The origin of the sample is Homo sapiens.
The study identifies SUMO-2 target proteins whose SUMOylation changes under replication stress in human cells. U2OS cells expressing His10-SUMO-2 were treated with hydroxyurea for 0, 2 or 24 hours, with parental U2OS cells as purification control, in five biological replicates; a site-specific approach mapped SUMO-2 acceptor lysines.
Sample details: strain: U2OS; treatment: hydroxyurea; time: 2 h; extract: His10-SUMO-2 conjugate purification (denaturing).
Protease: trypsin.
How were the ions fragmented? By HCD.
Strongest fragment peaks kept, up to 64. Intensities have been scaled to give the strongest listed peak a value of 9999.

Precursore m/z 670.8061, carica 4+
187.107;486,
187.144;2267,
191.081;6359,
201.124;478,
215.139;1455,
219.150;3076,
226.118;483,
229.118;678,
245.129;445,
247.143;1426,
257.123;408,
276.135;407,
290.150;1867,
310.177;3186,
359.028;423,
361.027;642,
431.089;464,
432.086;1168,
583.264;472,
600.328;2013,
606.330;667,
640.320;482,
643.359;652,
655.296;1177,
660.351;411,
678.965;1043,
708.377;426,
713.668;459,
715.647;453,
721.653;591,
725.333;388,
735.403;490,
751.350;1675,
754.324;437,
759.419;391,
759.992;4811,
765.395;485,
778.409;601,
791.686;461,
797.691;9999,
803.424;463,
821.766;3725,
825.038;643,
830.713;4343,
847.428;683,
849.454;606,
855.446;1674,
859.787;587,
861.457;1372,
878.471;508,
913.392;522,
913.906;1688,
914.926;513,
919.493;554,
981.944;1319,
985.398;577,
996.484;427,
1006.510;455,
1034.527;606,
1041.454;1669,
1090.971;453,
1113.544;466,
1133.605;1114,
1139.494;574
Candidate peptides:
1. [+43.0058]-FVIDEAHC[+57.0215]VSQWGHDFRQDYK	90%
Mods: carbamylation on the N-terminus and carbamidomethylation on C8 | Calculated monoisotopic mass: 2679.1925 Da | Precursor error: +1.1 ppm | Intensity explained: 43% | Backbone bonds with an ion: 6 of 20 | Protein: RecQ-like DNA helicase BLM (BLM, P54132) | Organism: Homo sapiens | Precursor neutral mass: 2679.195 Da | Stretches of unproven order: E5-A6, H7-D19, Y20-K21
Annotated peaks: 310.177 [y2], 981.944 [y15++], 721.653 [y17+++], 1139.494 [y18++], 759.992 [y18+++], 797.691 [y19+++], 830.713 [y20+++], 191.081 [b1], 290.150 [b2], 187.107 [int(VS)], 201.124 [int(ID-CO)], 229.118 [int(ID)]